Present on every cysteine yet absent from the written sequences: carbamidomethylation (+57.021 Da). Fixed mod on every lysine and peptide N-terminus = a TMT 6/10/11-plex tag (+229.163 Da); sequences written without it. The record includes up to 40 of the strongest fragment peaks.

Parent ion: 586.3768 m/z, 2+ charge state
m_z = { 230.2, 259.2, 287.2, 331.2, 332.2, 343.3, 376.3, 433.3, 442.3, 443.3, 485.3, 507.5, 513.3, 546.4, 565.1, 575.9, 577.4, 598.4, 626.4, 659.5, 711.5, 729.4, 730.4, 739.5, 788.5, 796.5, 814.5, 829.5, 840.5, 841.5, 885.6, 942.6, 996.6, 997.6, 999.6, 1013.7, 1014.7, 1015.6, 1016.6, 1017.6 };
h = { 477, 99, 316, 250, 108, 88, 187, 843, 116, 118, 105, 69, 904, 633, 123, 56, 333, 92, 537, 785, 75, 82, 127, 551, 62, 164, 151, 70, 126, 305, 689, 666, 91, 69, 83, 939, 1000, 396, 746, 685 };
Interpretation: GPELLGK
Chance of being right: 99%
Mods: only the fixed ones; Formula: C48[13C]8H96N10[15N]2O14; Calculated mass: 1170.7378 Da; Mass error: +1.1 ppm; Intensity explained: 49%; Bond coverage: 6 of 6; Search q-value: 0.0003; Measured neutral mass: 1170.739 Da; Residues the ladder does not order: none
Peak annotations: 259.2 a1; 287.2 b1; 376.3 y1; 433.3 y2; 443.3 y6^2+; 485.3 a3; 513.3 b3; 546.4 y3; 577.4 parent-18^2+; 598.4 a4; 626.4 b4; 659.5 y4; 711.5 a5; 739.5 b5; 788.5 y5; 796.5 b6; 885.6 y6

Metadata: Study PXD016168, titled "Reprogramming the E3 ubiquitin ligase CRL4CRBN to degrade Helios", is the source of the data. The specimen is from Homo sapiens. Experimental condition: run type: fraction series; strain: Jurkat; material: cells; health: T-cell acute lymphoblastic leukemia cell line; time: 4 hours; tmt channels: vehicle (DMSO) x3, ALV1 1 µM, ALV2 1 µM; fraction: 7. Enzyme used for proteolysis: trypsin. Recorded with CID fragmentation (instrument: Orbitrap Fusion Lumos). Expect fragment mass errors of up to 0.5 m/z.